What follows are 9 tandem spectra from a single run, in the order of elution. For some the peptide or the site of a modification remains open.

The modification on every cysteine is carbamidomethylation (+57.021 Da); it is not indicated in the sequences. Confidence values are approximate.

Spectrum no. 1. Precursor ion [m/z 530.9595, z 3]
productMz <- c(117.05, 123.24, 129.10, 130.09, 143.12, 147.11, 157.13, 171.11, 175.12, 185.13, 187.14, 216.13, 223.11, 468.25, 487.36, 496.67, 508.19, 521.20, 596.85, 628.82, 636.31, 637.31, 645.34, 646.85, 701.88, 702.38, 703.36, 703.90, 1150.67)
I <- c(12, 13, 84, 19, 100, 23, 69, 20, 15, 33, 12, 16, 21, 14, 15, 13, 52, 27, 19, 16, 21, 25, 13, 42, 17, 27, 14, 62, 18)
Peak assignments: -
Possible peptides: no reliable match

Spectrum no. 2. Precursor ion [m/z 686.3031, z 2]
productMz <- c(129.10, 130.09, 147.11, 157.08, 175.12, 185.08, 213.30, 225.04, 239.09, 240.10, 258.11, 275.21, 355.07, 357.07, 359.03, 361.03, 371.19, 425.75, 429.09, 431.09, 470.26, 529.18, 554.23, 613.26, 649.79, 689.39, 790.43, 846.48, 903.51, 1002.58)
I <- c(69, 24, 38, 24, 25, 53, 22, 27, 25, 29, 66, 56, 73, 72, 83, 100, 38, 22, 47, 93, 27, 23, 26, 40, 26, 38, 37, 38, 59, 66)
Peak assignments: -
Possible peptides: unidentified

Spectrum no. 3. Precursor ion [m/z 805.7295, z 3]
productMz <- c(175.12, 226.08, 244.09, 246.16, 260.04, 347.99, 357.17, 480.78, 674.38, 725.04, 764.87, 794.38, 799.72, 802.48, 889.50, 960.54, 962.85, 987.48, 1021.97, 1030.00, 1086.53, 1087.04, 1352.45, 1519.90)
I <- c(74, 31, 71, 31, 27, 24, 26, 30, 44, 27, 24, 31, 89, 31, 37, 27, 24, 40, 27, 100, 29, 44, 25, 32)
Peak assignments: -
Possible peptides: no confident match

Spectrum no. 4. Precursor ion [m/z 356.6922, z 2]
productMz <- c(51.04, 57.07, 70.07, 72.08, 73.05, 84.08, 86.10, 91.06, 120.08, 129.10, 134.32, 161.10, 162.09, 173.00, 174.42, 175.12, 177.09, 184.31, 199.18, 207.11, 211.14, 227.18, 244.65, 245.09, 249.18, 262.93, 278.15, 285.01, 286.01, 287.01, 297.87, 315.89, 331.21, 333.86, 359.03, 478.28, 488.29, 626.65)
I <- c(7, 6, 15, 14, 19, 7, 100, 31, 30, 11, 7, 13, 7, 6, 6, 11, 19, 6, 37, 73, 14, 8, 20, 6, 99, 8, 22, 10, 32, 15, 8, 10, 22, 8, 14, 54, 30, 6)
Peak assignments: -
Possible peptides: unidentified

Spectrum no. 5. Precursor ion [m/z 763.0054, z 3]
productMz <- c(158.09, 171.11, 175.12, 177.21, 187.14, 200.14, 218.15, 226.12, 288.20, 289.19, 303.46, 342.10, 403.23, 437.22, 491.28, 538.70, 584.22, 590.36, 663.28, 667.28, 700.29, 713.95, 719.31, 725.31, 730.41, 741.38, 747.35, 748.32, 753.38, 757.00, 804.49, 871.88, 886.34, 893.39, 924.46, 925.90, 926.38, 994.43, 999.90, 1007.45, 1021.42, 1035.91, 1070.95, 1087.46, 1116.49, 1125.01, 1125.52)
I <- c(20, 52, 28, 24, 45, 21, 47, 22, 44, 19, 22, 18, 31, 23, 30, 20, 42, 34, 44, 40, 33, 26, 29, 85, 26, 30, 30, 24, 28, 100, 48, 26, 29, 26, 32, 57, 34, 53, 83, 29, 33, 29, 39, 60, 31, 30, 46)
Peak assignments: -
Possible peptides: no confident match

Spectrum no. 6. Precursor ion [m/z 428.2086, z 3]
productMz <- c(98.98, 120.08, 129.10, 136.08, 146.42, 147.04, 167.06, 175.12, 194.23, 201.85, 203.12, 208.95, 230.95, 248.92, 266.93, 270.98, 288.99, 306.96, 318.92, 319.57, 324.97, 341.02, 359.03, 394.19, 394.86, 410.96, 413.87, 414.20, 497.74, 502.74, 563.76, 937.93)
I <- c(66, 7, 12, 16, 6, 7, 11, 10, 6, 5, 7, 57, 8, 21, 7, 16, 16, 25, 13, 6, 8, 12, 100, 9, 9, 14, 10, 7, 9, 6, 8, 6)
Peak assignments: -
Possible peptides: unassigned

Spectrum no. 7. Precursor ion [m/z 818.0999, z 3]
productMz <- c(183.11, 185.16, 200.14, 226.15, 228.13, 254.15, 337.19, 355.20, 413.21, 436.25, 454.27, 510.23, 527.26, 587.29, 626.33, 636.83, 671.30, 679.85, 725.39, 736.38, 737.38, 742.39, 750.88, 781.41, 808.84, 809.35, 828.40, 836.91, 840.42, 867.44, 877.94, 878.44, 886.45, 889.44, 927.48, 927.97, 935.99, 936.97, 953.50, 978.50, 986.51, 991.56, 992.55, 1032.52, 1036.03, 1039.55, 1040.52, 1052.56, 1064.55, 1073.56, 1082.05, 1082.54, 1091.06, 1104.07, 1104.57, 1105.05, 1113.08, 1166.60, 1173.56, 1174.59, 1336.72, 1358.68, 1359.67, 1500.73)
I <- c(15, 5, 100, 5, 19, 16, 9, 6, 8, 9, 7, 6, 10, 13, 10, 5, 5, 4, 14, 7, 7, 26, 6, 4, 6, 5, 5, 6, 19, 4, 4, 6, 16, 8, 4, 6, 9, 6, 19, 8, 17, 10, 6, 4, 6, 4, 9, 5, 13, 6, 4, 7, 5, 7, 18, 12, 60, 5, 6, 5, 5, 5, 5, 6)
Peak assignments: -
Possible peptides: no confident match

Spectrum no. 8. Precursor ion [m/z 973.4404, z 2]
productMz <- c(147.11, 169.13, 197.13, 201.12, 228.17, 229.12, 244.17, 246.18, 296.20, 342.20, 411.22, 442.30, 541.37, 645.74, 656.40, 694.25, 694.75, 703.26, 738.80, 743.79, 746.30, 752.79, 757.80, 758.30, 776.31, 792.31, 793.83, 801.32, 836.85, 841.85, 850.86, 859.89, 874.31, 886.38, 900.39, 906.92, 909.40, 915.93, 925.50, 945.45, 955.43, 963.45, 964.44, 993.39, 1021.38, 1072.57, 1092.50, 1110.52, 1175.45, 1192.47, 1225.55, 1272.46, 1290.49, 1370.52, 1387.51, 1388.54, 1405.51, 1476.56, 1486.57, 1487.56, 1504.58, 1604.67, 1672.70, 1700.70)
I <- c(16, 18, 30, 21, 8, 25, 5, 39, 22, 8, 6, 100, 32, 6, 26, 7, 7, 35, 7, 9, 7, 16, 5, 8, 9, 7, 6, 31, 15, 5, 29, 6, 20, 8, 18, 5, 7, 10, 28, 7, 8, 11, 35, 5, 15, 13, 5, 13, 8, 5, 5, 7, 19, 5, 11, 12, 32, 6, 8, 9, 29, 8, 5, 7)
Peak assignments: -
Possible peptides: unidentified

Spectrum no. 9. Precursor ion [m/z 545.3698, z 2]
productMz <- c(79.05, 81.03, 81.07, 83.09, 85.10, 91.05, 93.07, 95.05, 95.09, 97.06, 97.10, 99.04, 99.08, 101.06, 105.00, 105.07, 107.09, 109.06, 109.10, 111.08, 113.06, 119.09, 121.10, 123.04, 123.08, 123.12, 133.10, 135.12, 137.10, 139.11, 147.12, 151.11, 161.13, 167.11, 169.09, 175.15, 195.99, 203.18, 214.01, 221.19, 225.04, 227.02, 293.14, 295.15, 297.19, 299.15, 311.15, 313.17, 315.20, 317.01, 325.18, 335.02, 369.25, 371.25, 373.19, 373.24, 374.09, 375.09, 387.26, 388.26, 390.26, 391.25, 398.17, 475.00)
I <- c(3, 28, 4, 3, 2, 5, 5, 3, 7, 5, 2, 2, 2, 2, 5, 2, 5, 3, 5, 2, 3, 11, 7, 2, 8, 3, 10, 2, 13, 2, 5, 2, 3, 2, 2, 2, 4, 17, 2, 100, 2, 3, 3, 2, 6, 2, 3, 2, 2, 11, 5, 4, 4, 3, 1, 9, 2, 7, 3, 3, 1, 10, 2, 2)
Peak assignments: -
Possible peptides: not identified

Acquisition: Sampled organism(s): Bacillus atrophaeus ATCC 9372. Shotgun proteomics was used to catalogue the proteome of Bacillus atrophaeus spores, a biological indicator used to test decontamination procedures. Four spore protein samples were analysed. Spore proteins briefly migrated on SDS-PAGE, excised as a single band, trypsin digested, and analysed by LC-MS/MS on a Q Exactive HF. Sample conditions: strain: ATCC 9372; material: spores; extract: SDS-PAGE single band, trypsin digest. Enzyme: trypsin. The measurements were made on Q Exactive HF.